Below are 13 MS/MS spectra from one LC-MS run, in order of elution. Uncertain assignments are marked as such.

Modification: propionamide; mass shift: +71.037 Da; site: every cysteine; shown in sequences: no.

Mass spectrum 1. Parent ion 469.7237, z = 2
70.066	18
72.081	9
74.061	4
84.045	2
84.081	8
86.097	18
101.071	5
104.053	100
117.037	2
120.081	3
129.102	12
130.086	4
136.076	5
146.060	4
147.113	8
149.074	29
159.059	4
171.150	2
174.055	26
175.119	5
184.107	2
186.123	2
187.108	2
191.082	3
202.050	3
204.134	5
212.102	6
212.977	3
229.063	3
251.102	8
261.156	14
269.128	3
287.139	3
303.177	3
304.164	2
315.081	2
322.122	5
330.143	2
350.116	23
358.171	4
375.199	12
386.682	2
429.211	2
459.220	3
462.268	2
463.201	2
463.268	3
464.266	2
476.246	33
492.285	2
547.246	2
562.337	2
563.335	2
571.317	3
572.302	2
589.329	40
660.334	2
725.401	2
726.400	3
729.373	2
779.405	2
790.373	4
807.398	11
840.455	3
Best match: MW[+31.9898]ITNGGK
Estimated confidence: 0.90
Labelled peaks:
70.066	18	unassigned
72.081	9	unassigned
74.061	4	T immonium
84.045	2	unassigned
84.081	8	K-NH3 immonium
86.097	18	L/I immonium
101.071	5	unassigned
104.053	100	M immonium
117.037	2	unassigned
120.081	3	unassigned
129.102	12	y1-H2O
130.086	4	y1-NH3
136.076	5	unassigned
146.060	4	unassigned
147.113	8	y1
149.074	29	unassigned
159.059	4	unassigned
171.150	2	unassigned
174.055	26	unassigned
175.119	5	unassigned
184.107	2	unassigned
186.123	2	y2-H2O
187.108	2	y2-NH3
191.082	3	unassigned
202.050	3	unassigned
204.134	5	y2
212.102	6	unassigned
212.977	3	unassigned
229.063	3	unassigned
251.102	8	unassigned
261.156	14	y3
269.128	3	unassigned
287.139	3	unassigned
303.177	3	unassigned
304.164	2	unassigned
315.081	2	unassigned
322.122	5	a2
330.143	2	internal-TNGG
350.116	23	b2
358.171	4	y4-NH3
375.199	12	y4
386.682	2	unassigned
429.211	2	unassigned
459.220	3	y5-NH3
462.268	2	unassigned
463.201	2	b3
463.268	3	unassigned
464.266	2	unassigned
476.246	33	y5
492.285	2	unassigned
547.246	2	unassigned
562.337	2	unassigned
563.335	2	unassigned
571.317	3	y6-H2O
572.302	2	y6-NH3
589.329	40	y6
660.334	2	unassigned
725.401	2	unassigned
726.400	3	unassigned
729.373	2	unassigned
779.405	2	unassigned
790.373	4	y7-NH3
807.398	11	y7
840.455	3	unassigned

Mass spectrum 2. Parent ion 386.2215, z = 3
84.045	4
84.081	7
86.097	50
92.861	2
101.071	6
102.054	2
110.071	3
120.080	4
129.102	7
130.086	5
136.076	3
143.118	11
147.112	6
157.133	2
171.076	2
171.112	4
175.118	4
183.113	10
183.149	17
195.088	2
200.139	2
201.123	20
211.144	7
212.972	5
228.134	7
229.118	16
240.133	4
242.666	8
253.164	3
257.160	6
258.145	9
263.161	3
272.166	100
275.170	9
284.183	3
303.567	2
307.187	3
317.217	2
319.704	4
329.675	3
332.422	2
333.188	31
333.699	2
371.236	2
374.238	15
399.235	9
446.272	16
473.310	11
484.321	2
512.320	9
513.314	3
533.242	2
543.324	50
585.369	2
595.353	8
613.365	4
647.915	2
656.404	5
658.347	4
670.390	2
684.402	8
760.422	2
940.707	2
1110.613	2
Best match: no peptide assigned

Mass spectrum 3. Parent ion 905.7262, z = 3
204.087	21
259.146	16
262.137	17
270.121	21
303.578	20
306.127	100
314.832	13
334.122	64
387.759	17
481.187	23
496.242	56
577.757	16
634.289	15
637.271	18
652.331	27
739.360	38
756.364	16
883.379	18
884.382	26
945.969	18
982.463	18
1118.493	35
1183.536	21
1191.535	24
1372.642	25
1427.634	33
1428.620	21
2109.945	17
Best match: M[+15.9949]WFDNQIHEADTTENQSGVSFDK
Estimated confidence: 0.70
Close rivals: MW[+15.9949]FDNQIHEADTTENQSGVSFDK 0.15
Labelled peaks for the first candidate:
204.087	21	unassigned
259.146	16	unassigned
262.137	17	y2
270.121	21	unassigned
303.578	20	unassigned
306.127	100	a2
314.832	13	unassigned
334.122	64	b2
387.759	17	unassigned
481.187	23	b3
496.242	56	y4
577.757	16	unassigned
634.289	15	unassigned
637.271	18	unassigned
652.331	27	y6
739.360	38	y7
756.364	16	unassigned
883.379	18	unassigned
884.382	26	unassigned
945.969	18	unassigned
982.463	18	unassigned
1118.493	35	unassigned
1183.536	21	unassigned
1191.535	24	y21²⁺
1372.642	25	unassigned
1427.634	33	y13
1428.620	21	unassigned
2109.945	17	unassigned

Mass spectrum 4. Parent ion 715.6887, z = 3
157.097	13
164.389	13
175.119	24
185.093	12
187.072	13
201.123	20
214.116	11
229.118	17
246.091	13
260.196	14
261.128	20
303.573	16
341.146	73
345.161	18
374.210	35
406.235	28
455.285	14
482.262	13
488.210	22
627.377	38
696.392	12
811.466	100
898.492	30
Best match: CAVGSILSEGEESPSPELIR via the M+1 peak
Estimated confidence: 0.90
Labelled peaks:
157.097	13	internal-VG
164.389	13	unassigned
175.119	24	y1
185.093	12	internal-SP
187.072	13	internal-EG
201.123	20	internal-SI
214.116	11	unassigned
229.118	17	unassigned
246.091	13	b2
260.196	14	unassigned
261.128	20	unassigned
303.573	16	unassigned
341.146	73	unassigned
345.161	18	b3
374.210	35	unassigned
406.235	28	y7²⁺
455.285	14	unassigned
482.262	13	unassigned
488.210	22	unassigned
627.377	38	y5
696.392	12	y6-H2O
811.466	100	y7
898.492	30	y8

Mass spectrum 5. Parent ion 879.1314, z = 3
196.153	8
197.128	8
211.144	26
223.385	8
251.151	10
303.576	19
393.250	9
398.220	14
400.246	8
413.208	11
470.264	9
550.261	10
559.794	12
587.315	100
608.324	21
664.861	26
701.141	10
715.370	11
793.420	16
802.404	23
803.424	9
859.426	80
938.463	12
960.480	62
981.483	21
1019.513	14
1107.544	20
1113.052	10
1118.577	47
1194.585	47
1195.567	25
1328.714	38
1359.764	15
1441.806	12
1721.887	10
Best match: VGEALVSHPEVPLISFTGSQPTAE[+14.0157]R
Estimated confidence: 0.85
Labelled peaks:
196.153	8	unassigned
197.128	8	internal-VP
211.144	26	internal-PL
223.385	8	unassigned
251.151	10	unassigned
303.576	19	unassigned
393.250	9	unassigned
398.220	14	unassigned
400.246	8	unassigned
413.208	11	unassigned
470.264	9	b5
550.261	10	unassigned
559.794	12	b11²⁺
587.315	100	y5
608.324	21	b12²⁺
664.861	26	b13²⁺
701.141	10	unassigned
715.370	11	y6
793.420	16	b8
802.404	23	y7
803.424	9	unassigned
859.426	80	y8
938.463	12	unassigned
960.480	62	y9
981.483	21	unassigned
1019.513	14	b10
1107.544	20	y10
1113.052	10	unassigned
1118.577	47	b11
1194.585	47	y11
1195.567	25	unassigned
1328.714	38	b13
1359.764	15	unassigned
1441.806	12	b14
1721.887	10	unassigned

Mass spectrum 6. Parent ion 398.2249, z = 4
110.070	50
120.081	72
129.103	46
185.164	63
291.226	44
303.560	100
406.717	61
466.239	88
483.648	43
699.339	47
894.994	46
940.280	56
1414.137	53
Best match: none found

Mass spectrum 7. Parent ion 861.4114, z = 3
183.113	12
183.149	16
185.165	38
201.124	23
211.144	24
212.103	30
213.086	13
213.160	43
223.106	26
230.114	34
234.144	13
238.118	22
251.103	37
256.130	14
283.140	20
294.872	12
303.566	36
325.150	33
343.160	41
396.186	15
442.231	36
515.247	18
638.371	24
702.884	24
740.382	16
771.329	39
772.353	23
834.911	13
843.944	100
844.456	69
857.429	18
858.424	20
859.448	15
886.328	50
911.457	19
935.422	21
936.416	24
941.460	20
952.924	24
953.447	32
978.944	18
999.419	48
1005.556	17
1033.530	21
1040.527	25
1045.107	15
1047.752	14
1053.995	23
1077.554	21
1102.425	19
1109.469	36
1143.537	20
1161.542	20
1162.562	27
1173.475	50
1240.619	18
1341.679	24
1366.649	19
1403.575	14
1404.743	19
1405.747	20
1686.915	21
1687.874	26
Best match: VLVQEDLGWPTGLCIDYM[+15.9949]NGDR via the M+1 peak
Estimated confidence: 0.60
Labelled peaks:
183.113	12	unassigned
183.149	16	unassigned
185.165	38	a2
201.124	23	unassigned
211.144	24	unassigned
212.103	30	unassigned
213.086	13	unassigned
213.160	43	b2
223.106	26	unassigned
230.114	34	unassigned
234.144	13	unassigned
238.118	22	unassigned
251.103	37	unassigned
256.130	14	unassigned
283.140	20	unassigned
294.872	12	unassigned
303.566	36	unassigned
325.150	33	unassigned
343.160	41	unassigned
396.186	15	unassigned
442.231	36	unassigned
515.247	18	unassigned
638.371	24	unassigned
702.884	24	unassigned
740.382	16	unassigned
771.329	39	y13²⁺
772.353	23	unassigned
834.911	13	unassigned
843.944	100	unassigned
844.456	69	unassigned
857.429	18	unassigned
858.424	20	unassigned
859.448	15	unassigned
886.328	50	y7
911.457	19	unassigned
935.422	21	y8-CH4SO
936.416	24	unassigned
941.460	20	unassigned
952.924	24	unassigned
953.447	32	unassigned
978.944	18	unassigned
999.419	48	y8
1005.556	17	unassigned
1033.530	21	unassigned
1040.527	25	b9
1045.107	15	unassigned
1047.752	14	unassigned
1053.995	23	unassigned
1077.554	21	unassigned
1102.425	19	unassigned
1109.469	36	y9-CH4SO
1143.537	20	unassigned
1161.542	20	unassigned
1162.562	27	unassigned
1173.475	50	y9
1240.619	18	unassigned
1341.679	24	unassigned
1366.649	19	unassigned
1403.575	14	unassigned
1404.743	19	unassigned
1405.747	20	unassigned
1686.915	21	unassigned
1687.874	26	unassigned

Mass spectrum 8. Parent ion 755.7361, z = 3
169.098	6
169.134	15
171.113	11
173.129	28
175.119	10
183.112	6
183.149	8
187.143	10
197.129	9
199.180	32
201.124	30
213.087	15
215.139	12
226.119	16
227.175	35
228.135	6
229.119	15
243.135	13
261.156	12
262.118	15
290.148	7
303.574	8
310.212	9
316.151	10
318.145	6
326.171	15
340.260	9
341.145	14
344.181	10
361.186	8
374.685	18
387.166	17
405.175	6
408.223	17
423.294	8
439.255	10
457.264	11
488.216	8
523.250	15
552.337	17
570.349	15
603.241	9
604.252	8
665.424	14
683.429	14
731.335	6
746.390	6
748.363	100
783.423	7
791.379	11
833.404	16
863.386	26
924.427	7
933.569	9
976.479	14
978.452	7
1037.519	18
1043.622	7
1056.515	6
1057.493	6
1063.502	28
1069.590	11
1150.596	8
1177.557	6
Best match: LLLETLPGYSLSLDPQDFNK via the M+2 peak
Estimated confidence: 0.99
Labelled peaks:
169.098	6	unassigned
169.134	15	unassigned
171.113	11	unassigned
173.129	28	internal-SL-CO
175.119	10	unassigned
183.112	6	internal-SL-H2O
183.149	8	unassigned
187.143	10	internal-TL-CO
197.129	9	internal-TL-H2O
199.180	32	a2
201.124	30	internal-SL
213.087	15	internal-DP
215.139	12	internal-TL
226.119	16	internal-PQ
227.175	35	b2
228.135	6	unassigned
229.119	15	internal-LD
243.135	13	internal-LE
261.156	12	y2
262.118	15	internal-FN
290.148	7	unassigned
303.574	8	unassigned
310.212	9	unassigned
316.151	10	internal-SLD
318.145	6	internal-PGY
326.171	15	internal-LDP
340.260	9	b3
341.145	14	internal-DPQ
344.181	10	internal-LET
361.186	8	unassigned
374.685	18	y6²⁺
387.166	17	unassigned
405.175	6	internal-PGYS
408.223	17	y3
423.294	8	unassigned
439.255	10	unassigned
457.264	11	internal-LLET
488.216	8	internal-PQDF
523.250	15	y4
552.337	17	b5-H2O
570.349	15	b5
603.241	9	unassigned
604.252	8	unassigned
665.424	14	b6-H2O
683.429	14	b6
731.335	6	y6-NH3
746.390	6	unassigned
748.363	100	y6
783.423	7	unassigned
791.379	11	unassigned
833.404	16	unassigned
863.386	26	y7
924.427	7	unassigned
933.569	9	unassigned
976.479	14	y8
978.452	7	unassigned
1037.519	18	unassigned
1043.622	7	unassigned
1056.515	6	unassigned
1057.493	6	unassigned
1063.502	28	y9
1069.590	11	b10-H2O
1150.596	8	unassigned
1177.557	6	unassigned

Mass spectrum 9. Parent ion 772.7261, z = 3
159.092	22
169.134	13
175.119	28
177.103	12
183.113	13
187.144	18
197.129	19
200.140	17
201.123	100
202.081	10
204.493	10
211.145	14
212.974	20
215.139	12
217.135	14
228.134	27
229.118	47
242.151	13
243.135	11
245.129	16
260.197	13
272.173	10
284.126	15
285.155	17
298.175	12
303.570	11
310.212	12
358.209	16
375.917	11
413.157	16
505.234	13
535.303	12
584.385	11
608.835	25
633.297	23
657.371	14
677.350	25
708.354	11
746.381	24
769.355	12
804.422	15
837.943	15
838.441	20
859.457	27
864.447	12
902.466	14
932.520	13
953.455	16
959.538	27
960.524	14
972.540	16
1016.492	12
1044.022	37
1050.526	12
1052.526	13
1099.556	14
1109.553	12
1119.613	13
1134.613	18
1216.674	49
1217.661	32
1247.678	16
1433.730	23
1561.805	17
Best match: VEGPEEIQWLSDKFSFYLK via the M+1 peak
Estimated confidence: 0.99
Labelled peaks:
159.092	22	W immonium
169.134	13	unassigned
175.119	28	unassigned
177.103	12	unassigned
183.113	13	unassigned
187.144	18	unassigned
197.129	19	unassigned
200.140	17	unassigned
201.123	100	a2
202.081	10	unassigned
204.493	10	unassigned
211.145	14	unassigned
212.974	20	unassigned
215.139	12	unassigned
217.135	14	unassigned
228.134	27	unassigned
229.118	47	b2
242.151	13	unassigned
243.135	11	unassigned
245.129	16	unassigned
260.197	13	y2
272.173	10	unassigned
284.126	15	unassigned
285.155	17	unassigned
298.175	12	unassigned
303.570	11	unassigned
310.212	12	unassigned
358.209	16	unassigned
375.917	11	unassigned
413.157	16	unassigned
505.234	13	unassigned
535.303	12	unassigned
584.385	11	unassigned
608.835	25	unassigned
633.297	23	unassigned
657.371	14	y5
677.350	25	y16³⁺
708.354	11	unassigned
746.381	24	unassigned
769.355	12	unassigned
804.422	15	y6
837.943	15	y13²⁺
838.441	20	y13²⁺+i
859.457	27	unassigned
864.447	12	unassigned
902.466	14	y14²⁺
932.520	13	y7
953.455	16	unassigned
959.538	27	unassigned
960.524	14	unassigned
972.540	16	unassigned
1016.492	12	unassigned
1044.022	37	y17²⁺
1050.526	12	unassigned
1052.526	13	unassigned
1099.556	14	y18-H2O²⁺
1109.553	12	unassigned
1119.613	13	unassigned
1134.613	18	unassigned
1216.674	49	unassigned
1217.661	32	unassigned
1247.678	16	y10
1433.730	23	y11
1561.805	17	y12

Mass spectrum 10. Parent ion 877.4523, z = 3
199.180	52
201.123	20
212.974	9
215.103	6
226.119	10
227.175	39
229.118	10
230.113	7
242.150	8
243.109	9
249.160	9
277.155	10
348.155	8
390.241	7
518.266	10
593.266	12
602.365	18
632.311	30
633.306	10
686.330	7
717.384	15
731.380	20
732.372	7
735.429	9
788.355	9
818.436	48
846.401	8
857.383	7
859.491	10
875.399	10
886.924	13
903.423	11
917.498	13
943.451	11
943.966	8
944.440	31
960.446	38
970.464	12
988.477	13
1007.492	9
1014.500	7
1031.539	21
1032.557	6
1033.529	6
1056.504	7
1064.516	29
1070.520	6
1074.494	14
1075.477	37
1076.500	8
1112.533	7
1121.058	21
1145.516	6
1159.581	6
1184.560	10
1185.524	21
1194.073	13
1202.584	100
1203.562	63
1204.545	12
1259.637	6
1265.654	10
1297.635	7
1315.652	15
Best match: IIYLNQLLQEDSFNVTDLNSLR and a sodium ion in place of a proton (+21.982 Da), position not fixed by the fragments
Estimated confidence: 0.90
Labelled peaks:
199.180	52	a2
201.123	20	internal-VT
212.974	9	unassigned
215.103	6	unassigned
226.119	10	unassigned
227.175	39	b2
229.118	10	internal-DL
230.113	7	unassigned
242.150	8	internal-QL
243.109	9	internal-NQ
249.160	9	internal-IY-CO
277.155	10	internal-IY
348.155	8	unassigned
390.241	7	b3
518.266	10	unassigned
593.266	12	unassigned
602.365	18	y5
632.311	30	unassigned
633.306	10	unassigned
686.330	7	unassigned
717.384	15	y6
731.380	20	unassigned
732.372	7	unassigned
735.429	9	unassigned
788.355	9	unassigned
818.436	48	y7
846.401	8	unassigned
857.383	7	unassigned
859.491	10	unassigned
875.399	10	unassigned
886.924	13	y15²⁺
903.423	11	unassigned
917.498	13	y8
943.451	11	y16²⁺
943.966	8	unassigned
944.440	31	unassigned
960.446	38	unassigned
970.464	12	unassigned
988.477	13	unassigned
1007.492	9	y17²⁺
1014.500	7	unassigned
1031.539	21	y9
1032.557	6	unassigned
1033.529	6	unassigned
1056.504	7	unassigned
1064.516	29	y18²⁺
1070.520	6	unassigned
1074.494	14	unassigned
1075.477	37	unassigned
1076.500	8	unassigned
1112.533	7	y19-NH3²⁺
1121.058	21	y19²⁺
1145.516	6	unassigned
1159.581	6	unassigned
1184.560	10	unassigned
1185.524	21	unassigned
1194.073	13	y20-NH3²⁺
1202.584	100	y20²⁺
1203.562	63	unassigned
1204.545	12	unassigned
1259.637	6	unassigned
1265.654	10	y11
1297.635	7	unassigned
1315.652	15	unassigned

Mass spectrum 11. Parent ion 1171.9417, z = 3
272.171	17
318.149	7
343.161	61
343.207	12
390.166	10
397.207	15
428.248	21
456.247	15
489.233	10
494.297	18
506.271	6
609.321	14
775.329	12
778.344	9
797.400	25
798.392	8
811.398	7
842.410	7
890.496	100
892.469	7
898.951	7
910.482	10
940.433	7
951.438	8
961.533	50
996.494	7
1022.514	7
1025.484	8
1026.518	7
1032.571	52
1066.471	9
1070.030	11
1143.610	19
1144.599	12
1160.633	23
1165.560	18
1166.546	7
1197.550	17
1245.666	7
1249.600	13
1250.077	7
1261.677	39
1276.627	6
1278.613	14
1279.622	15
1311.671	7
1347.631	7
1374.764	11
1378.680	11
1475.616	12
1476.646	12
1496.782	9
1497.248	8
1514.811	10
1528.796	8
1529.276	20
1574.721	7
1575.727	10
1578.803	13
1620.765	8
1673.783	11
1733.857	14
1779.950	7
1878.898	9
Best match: LDNLPQFCGPHIDVISLGM[+15.9949]LTQAAPALDFSLK via the M+2 peak
Estimated confidence: 0.85
Labelled peaks:
272.171	17	unassigned
318.149	7	internal-LGM[+15.9949]
343.161	61	b3
343.207	12	unassigned
390.166	10	unassigned
397.207	15	internal-PALD
428.248	21	a4
456.247	15	b4
489.233	10	unassigned
494.297	18	y4
506.271	6	unassigned
609.321	14	y5
775.329	12	unassigned
778.344	9	unassigned
797.400	25	unassigned
798.392	8	unassigned
811.398	7	b7-NH3
842.410	7	unassigned
890.496	100	y8
892.469	7	unassigned
898.951	7	unassigned
910.482	10	unassigned
940.433	7	unassigned
951.438	8	unassigned
961.533	50	y9
996.494	7	unassigned
1022.514	7	unassigned
1025.484	8	unassigned
1026.518	7	unassigned
1032.571	52	y10
1066.471	9	unassigned
1070.030	11	unassigned
1143.610	19	y11-NH3
1144.599	12	unassigned
1160.633	23	y11
1165.560	18	unassigned
1166.546	7	unassigned
1197.550	17	unassigned
1245.666	7	unassigned
1249.600	13	unassigned
1250.077	7	unassigned
1261.677	39	y12
1276.627	6	unassigned
1278.613	14	unassigned
1279.622	15	unassigned
1311.671	7	b24²⁺
1347.631	7	unassigned
1374.764	11	y13
1378.680	11	unassigned
1475.616	12	unassigned
1476.646	12	unassigned
1496.782	9	y28-CH4SO²⁺
1497.248	8	unassigned
1514.811	10	y15-CH4SO
1528.796	8	y28²⁺
1529.276	20	unassigned
1574.721	7	unassigned
1575.727	10	unassigned
1578.803	13	y15
1620.765	8	b14
1673.783	11	unassigned
1733.857	14	b15
1779.950	7	unassigned
1878.898	9	unassigned

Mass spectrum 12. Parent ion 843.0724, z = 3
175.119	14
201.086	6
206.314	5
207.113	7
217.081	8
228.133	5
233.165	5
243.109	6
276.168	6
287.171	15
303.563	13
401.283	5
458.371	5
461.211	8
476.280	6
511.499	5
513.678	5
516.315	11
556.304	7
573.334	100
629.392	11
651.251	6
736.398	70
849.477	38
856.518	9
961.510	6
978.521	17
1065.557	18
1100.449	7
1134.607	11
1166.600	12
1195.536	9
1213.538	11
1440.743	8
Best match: no peptide assigned

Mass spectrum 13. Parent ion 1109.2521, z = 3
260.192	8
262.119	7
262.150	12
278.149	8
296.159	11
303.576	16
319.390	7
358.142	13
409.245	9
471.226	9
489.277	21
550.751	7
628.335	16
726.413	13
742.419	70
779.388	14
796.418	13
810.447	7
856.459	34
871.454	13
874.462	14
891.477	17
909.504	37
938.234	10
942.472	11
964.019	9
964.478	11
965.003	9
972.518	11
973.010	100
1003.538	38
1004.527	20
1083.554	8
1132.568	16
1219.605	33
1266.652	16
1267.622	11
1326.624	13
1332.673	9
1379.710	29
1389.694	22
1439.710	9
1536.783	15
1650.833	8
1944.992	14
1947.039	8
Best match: GPNLLETALPEMIPPTLFGLSEFNPGVQVSR via the M+2 peak
Estimated confidence: 0.90
Labelled peaks:
260.192	8	unassigned
262.119	7	internal-FN
262.150	12	y2
278.149	8	internal-PPT-H2O
296.159	11	internal-PPT
303.576	16	unassigned
319.390	7	unassigned
358.142	13	internal-PEM
409.245	9	internal-IPPT
471.226	9	internal-LPEM
489.277	21	y4
550.751	7	unassigned
628.335	16	y6-NH3
726.413	13	unassigned
742.419	70	y7
779.388	14	b8-NH3
796.418	13	b8
810.447	7	unassigned
856.459	34	y8
871.454	13	unassigned
874.462	14	unassigned
891.477	17	b9-H2O
909.504	37	b9
938.234	10	unassigned
942.472	11	unassigned
964.019	9	y18-H2O²⁺
964.478	11	unassigned
965.003	9	unassigned
972.518	11	unassigned
973.010	100	y18²⁺
1003.538	38	y9
1004.527	20	unassigned
1083.554	8	unassigned
1132.568	16	y10
1219.605	33	y11
1266.652	16	b12
1267.622	11	unassigned
1326.624	13	unassigned
1332.673	9	y12
1379.710	29	b13
1389.694	22	y13
1439.710	9	unassigned
1536.783	15	y14
1650.833	8	unassigned
1944.992	14	y18
1947.039	8	unassigned

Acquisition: Biological source: Bos taurus. Sample details: strain: German Holstein; material: kidney cortex and medulla; medium: total mixed ration, 15% crude protein. Protein digestion was performed with trypsin. What were the spectra measured on? Q Exactive HF.